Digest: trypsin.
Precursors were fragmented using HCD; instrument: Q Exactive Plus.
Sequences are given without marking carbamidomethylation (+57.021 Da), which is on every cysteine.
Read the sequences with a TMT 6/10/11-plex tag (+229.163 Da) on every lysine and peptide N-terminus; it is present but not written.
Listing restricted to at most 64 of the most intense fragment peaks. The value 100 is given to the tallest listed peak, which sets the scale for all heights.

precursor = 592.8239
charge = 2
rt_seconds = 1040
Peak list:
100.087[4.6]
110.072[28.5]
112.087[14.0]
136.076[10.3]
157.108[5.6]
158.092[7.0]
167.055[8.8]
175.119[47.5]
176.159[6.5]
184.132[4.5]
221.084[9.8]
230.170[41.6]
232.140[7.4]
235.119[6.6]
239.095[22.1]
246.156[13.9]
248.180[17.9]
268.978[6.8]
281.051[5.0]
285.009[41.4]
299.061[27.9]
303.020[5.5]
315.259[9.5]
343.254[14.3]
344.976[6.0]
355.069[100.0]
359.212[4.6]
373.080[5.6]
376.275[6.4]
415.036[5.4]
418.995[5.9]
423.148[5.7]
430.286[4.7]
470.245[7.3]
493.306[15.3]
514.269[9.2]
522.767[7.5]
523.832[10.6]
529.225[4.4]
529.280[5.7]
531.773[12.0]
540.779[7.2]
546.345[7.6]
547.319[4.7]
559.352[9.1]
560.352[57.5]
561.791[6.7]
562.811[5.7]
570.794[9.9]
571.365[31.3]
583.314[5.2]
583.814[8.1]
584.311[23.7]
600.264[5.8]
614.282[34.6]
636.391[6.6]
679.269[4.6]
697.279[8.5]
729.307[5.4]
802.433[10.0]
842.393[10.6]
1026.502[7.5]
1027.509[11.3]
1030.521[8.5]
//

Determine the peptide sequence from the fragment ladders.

Precursor record: m/z 592.8239 | charge 2+ | neutral mass 1183.633 Da.

The y ions, taken from the C-terminus, build up from water plus a proton (19.018):
y1 175.119: +156.101 = R
y2 246.156: +71.037 = A
y ion 614.282: +368.126 = a gap, not read here
y ion 729.307: +115.025 = D
y ion 842.393: +113.086 = L/I
MH+ exceeds the last y ion by 342.25, corresponding to L/I with the terminal +229.16

b series, read from the N-terminus, starting from a proton (1.007):
b1 343.254: +342.247 = L/I with the terminal +229.16
b3 571.365: +228.111 = possibly D + L/I, or E + V, or M + P
b5 802.433: +231.068 = possibly A + C(+57.02)
The gap from the last b ion to the whole peptide (MH+, less water) is 364.20, which corresponds to a gap, not read here

From b 802.433, y 246.156 and the neutral mass: 137.06 = H

What the steps support is LLD[gap 231.068]HAR; they leave the rest open. Read L as L or I.

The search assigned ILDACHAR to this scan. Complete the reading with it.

AC[+57.0215] weighs 231.068, for the gap of 231.068.
The whole peptide comes to 1183.633 Da, against 1183.633 measured.

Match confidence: confident
Peak annotations:
  110.072 H immonium
  112.087 R-NH3 immonium
  157.108 y1-H2O
  158.092 y1-NH3
  175.119 y1
  230.170 whole tag
  246.156 y2
  315.259 a1
  343.254 b1
  470.245 b6^2
  571.365 b3
  583.814 p-H2O^2
  584.311 p-NH3^2
  614.282 y5
  729.307 y6
  802.433 b5
  842.393 y7